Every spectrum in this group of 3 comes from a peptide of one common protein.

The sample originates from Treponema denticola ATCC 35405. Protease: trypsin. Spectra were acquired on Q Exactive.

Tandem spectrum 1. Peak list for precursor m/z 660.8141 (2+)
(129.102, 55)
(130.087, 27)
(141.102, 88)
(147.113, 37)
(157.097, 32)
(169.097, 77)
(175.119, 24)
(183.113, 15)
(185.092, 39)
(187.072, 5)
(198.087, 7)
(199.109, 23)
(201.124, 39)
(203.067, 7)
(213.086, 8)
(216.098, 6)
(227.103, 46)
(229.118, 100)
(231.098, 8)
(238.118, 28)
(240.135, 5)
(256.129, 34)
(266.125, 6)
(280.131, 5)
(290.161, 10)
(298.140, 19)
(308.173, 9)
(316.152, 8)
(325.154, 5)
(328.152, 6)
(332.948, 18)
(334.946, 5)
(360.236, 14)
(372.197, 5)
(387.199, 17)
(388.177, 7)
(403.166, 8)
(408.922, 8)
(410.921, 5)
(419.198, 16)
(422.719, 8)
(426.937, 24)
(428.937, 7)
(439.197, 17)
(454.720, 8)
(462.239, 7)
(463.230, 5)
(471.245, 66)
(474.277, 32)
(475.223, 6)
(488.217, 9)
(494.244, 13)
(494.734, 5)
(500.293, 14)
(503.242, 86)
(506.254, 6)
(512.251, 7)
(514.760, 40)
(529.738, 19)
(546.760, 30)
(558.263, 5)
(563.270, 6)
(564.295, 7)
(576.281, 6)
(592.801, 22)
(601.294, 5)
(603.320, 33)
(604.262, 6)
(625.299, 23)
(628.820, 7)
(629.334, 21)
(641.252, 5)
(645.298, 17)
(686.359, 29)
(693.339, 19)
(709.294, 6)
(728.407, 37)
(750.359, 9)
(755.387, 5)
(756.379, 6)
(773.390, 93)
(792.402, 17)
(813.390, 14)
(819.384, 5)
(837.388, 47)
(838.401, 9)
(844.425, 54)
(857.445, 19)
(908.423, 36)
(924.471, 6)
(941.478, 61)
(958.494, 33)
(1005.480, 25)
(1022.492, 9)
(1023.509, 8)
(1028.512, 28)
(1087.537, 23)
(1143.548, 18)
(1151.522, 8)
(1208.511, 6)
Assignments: 147.113: y1, 360.236: y3, 474.277: y4, 603.320: y5, 750.359: y6, 837.388: y7, 419.198: y7++, 908.423: y8, 454.720: y8++, 1005.480: y9, 503.242: y9++, 546.760: y10++, 229.118: b2, 316.152: b3, 129.102: y1-H2O, 130.087: y1-NH3, 686.359: y6-CH4SO, 773.390: y7-CH4SO, 819.384: y7-H2O, 387.199: y7-CH4SO++, 844.425: y8-CH4SO, 422.719: y8-CH4SO++, 941.478: y9-CH4SO, 471.245: y9-CH4SO++, 494.244: y9-H2O++, 494.734: y9-NH3++, 1028.512: y10-CH4SO, 514.760: y10-CH4SO++, 298.140: b3-H2O, 201.124: a2, 628.820: precursor-CH4SO++, 238.118: internal SPA-H2O, 256.129: internal SPA, 403.166: internal PASM[+15.9949]
Likeliest peptide: IDSPASM[+15.9949]ENGRK [secure, 99%]
Probably co-isolated: APETEVEKM[+15.9949]NR (2+, m/z 660.32): 169.097: b2, 175.119: y1, 564.295: y4, 693.339: y5, 792.402: y6, 1022.492: y8

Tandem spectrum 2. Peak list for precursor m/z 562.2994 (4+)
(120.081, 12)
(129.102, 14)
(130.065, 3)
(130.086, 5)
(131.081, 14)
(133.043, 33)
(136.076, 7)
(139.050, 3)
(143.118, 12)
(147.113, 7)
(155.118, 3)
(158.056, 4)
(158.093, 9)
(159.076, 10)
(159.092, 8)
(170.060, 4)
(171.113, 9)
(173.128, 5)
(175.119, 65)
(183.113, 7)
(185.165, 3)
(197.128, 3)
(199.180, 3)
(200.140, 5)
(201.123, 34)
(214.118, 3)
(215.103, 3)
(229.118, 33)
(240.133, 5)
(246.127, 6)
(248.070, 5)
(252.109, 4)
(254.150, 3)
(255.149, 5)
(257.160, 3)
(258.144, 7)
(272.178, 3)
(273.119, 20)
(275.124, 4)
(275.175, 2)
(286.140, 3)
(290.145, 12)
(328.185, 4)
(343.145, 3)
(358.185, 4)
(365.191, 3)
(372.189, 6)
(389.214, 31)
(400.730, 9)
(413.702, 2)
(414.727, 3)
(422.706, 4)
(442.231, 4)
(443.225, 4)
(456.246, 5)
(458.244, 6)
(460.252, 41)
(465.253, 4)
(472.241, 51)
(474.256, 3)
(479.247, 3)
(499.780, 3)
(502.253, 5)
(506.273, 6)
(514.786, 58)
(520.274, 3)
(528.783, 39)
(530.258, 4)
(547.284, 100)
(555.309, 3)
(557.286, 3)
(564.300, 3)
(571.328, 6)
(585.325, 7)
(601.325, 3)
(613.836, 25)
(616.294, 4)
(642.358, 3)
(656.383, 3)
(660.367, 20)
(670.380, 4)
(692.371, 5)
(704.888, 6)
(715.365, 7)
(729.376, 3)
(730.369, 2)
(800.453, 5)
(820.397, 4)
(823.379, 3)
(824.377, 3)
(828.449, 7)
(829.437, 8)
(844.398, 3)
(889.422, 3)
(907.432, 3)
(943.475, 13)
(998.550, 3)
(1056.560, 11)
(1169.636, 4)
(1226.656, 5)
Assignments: 175.119: y1, 290.145: y2, 389.214: y3, 460.252: y4, 547.284: y5, 660.367: y6, 820.397: y7, 907.432: y8, 229.118: b2, 328.185: b3, 442.231: b4, 555.309: b5, 692.371: b6, 829.437: b7, 943.475: b8, 472.241: b8++, 1056.560: b9, 528.783: b9++, 1169.636: b10, 585.325: b10++, 1226.656: b11, 613.836: b11++, 670.380: b12++, 158.093: y1-NH3, 273.119: y2-NH3, 372.189: y3-NH3, 443.225: y4-NH3, 530.258: y5-NH3, 642.358: y6-H2O, 889.422: y8-H2O, 502.253: y9-NH3++, 520.274: b9-NH3++, 704.888: b13-H2O++, 201.123: a2, 131.081: internal SA-CO, 143.118: internal IG-CO, 159.076: internal SA, 171.113: internal IG, 214.118: internal VN, 215.103: internal VD, 240.133: internal GLS-H2O, 248.070: internal SC[+57.0215], 252.109: internal HN, 258.144: internal GLS, 275.124: internal HH, 286.140: internal AVD, 365.191: internal NIH, 456.246: internal EVNI, 133.043: imm(C(cam))
Likeliest peptide: VEVNIHHNIIGLSC[+57.0215]LSAVDR [secure, 99%]

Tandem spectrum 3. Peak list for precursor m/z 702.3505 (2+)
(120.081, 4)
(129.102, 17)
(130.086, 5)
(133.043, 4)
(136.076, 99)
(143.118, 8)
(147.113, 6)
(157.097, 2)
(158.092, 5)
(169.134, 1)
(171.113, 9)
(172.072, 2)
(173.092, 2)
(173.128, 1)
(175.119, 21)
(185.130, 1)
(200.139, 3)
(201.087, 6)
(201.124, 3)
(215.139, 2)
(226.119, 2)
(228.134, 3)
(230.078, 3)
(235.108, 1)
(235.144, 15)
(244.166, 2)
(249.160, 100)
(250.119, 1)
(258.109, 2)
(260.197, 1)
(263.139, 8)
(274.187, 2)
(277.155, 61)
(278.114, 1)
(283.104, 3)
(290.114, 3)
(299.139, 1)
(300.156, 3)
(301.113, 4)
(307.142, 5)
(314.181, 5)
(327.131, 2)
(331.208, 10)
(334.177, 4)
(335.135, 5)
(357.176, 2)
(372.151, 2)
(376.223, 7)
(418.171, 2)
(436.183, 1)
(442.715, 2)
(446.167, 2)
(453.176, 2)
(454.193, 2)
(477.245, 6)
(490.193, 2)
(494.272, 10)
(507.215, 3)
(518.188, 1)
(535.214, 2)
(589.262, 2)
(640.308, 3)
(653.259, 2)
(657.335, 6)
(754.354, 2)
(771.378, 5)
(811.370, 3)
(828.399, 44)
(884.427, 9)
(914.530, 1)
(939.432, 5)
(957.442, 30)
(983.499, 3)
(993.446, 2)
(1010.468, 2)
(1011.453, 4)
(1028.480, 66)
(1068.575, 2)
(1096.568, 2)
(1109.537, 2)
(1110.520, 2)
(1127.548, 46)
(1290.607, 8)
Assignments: 175.119: y1, 274.187: y2, 331.208: y3, 494.272: y4, 657.335: y5, 771.378: y6, 828.399: y7, 957.442: y8, 1028.480: y9, 1127.548: y10, 1290.607: y11, 277.155: b2, 376.223: b3, 158.092: y1-NH3, 314.181: y3-NH3, 477.245: y4-NH3, 640.308: y5-NH3, 754.354: y6-NH3, 811.370: y7-NH3, 939.432: y8-H2O, 1010.468: y9-H2O, 1011.453: y9-NH3, 1109.537: y10-H2O, 1110.520: y10-NH3, 249.160: a2, 129.102: internal GV-CO, 143.118: internal VA-CO, 157.097: internal GV, 171.113: internal VA, 172.072: internal GN, 173.092: internal AE-CO, 201.087: internal AE, 235.144: internal YV-CO, 250.119: internal NY-CO, 258.109: internal AEG, 263.139: internal YV, 278.114: internal NY, 283.104: internal EGN-H2O, 299.139: internal YY-CO, 300.156: internal VAE, 301.113: internal EGN, 327.131: internal YY, 334.177: internal YVA, 335.135: internal GNY, 357.176: internal VAEG, 372.151: internal AEGN, 136.076: imm(Y)
Likeliest peptide: IYVAEGNYYGVR [secure, 99%]

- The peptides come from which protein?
  DUF1565 domain-containing protein (TDE_2210, Q73KK8).

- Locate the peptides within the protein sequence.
  IYVAEGNYYGVR (58-69), VEVNIHHNIIGLSCLSAVDR (273-292), IDSPASMENGRK (295-306).

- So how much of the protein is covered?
  Of 435 residues, they cover 44 (10%).